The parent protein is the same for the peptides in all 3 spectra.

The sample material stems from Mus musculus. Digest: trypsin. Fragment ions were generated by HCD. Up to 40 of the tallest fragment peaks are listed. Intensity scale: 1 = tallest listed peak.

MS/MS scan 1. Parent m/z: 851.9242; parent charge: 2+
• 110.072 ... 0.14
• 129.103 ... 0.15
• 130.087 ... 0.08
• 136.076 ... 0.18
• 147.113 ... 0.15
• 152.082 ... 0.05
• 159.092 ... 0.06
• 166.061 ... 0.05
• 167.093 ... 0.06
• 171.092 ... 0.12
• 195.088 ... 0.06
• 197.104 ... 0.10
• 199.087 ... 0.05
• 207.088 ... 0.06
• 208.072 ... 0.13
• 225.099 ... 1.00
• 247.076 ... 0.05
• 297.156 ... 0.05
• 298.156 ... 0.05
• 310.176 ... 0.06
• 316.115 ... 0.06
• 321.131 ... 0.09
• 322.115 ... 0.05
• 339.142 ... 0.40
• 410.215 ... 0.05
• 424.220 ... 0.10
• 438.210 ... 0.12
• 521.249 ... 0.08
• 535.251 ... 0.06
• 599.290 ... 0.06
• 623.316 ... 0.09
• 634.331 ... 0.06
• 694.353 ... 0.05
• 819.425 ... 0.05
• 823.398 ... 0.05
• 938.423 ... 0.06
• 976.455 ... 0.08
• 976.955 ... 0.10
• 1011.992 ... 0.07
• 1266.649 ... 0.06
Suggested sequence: SHNVTLIDEAAQNYK - very high, 99%
Fragment ions:
147.113 y1
310.176 y2
424.220 y3
623.316 y5
694.353 y6
823.398 y7
938.423 y8
225.099 b2
339.142 b3
438.210 b4
129.103 y1-H2O
130.087 y1-NH3
535.251 y4-NH3
207.088 b2-H2O
321.131 b3-H2O
322.115 b3-NH3
521.249 b5-H2O
634.331 b6-H2O
197.104 a2
410.215 a4
316.115 internal-DEA
110.072 immonium H
136.076 immonium Y

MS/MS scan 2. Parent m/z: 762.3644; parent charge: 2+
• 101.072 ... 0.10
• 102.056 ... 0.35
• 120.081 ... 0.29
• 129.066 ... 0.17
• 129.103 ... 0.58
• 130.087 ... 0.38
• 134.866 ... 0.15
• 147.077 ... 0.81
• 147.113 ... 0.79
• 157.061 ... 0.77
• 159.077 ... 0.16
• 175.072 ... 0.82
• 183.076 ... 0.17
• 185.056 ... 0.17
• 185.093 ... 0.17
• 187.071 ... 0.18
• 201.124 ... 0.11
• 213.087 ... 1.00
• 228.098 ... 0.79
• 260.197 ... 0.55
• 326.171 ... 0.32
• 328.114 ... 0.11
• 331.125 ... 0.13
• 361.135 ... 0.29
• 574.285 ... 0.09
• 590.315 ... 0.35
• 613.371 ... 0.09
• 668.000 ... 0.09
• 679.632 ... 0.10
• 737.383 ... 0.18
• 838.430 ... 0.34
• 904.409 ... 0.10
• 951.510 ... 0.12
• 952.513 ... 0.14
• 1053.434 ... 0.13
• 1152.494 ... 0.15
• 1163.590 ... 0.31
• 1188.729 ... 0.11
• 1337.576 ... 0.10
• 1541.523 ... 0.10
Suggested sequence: SSADPDLTFSQDLK - very high, 99%
Fragment ions:
147.113 y1
260.197 y2
590.315 y5
737.383 y6
838.430 y7
951.510 y8
1163.590 y10
175.072 b2
361.135 b4
129.103 y1-H2O
130.087 y1-NH3
157.061 b2-H2O
228.098 b3-H2O
147.077 a2
159.077 internal-SA
185.093 internal-DP-CO
187.071 internal-AD
213.087 internal-DP
326.171 internal-PDL
328.114 internal-DPD
331.125 internal-SQD
574.285 internal-PDLTF
101.072 immonium Q
120.081 immonium F
952.513 y8 13C

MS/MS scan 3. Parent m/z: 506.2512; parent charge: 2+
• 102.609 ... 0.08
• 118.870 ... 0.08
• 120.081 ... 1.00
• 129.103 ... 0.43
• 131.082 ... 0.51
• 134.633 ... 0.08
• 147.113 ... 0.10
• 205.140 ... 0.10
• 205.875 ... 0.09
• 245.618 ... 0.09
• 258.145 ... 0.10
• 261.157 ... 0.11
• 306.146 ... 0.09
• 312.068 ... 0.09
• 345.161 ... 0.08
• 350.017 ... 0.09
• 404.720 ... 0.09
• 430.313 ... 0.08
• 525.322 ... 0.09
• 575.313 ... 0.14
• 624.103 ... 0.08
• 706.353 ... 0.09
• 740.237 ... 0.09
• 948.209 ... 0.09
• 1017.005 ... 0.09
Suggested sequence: SAFMNSLNK - very high, 98%
Fragment ions:
147.113 y1
261.157 y2
575.313 y5
706.353 y6
306.146 b3
129.103 y1-H2O
131.082 a2
120.081 immonium F

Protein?
E3 ubiquitin-protein ligase TRIM31 (Trim31, Q8R0K2).

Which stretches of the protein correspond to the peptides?
SHNVTLIDEAAQNYK (124-138), SAFMNSLNK (305-313), SSADPDLTFSQDLK (340-353).

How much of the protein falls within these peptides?
Coverage 7% (38/507 residues).